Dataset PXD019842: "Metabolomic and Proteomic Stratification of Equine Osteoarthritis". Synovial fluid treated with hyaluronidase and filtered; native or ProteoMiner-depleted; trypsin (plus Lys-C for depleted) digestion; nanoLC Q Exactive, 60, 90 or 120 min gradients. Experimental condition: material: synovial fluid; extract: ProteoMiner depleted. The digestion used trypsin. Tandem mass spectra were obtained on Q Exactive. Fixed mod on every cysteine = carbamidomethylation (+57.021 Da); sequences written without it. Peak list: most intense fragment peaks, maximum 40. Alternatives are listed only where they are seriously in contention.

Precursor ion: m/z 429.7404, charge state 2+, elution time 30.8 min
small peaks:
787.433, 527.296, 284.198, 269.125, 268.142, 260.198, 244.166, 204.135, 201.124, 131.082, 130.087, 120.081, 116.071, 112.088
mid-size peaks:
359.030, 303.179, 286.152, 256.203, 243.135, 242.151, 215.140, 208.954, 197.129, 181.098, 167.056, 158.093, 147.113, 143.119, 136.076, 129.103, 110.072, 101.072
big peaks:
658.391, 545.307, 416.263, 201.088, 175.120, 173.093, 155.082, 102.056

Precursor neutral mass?
First m/z − 1.00728, then × 2: 857.466 Da.

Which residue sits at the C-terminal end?
Arginine (R).

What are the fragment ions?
{"y1": 175.120, "y2": 303.179, "y3": 416.263, "y4": 545.307, "y5": 658.391, "y6": 787.433, "b2": 201.088, "y1-NH3": 158.093, "y2-NH3": 286.152, "y4-H2O": 527.296, "a2": 173.093, "int EL-CO": 215.140, "int IQ": 242.151, "int EL": 243.135, "Imm-Q": 101.072, "Imm-E": 102.056, "Imm-R-NH3": 112.088}

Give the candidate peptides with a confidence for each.
AELEIQR 0.98